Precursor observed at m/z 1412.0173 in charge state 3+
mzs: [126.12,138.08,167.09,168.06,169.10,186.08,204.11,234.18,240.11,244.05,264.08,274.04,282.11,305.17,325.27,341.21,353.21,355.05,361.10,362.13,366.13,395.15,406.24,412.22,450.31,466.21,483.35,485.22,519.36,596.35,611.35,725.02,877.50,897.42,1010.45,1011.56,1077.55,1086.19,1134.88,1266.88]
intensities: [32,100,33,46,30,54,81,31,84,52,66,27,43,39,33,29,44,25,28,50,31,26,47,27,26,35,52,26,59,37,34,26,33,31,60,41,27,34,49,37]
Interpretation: no reliable match

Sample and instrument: The sample material stems from Mus musculus. Instrument used: Orbitrap Fusion Lumos. Fragment tolerance: 0.5 m/z.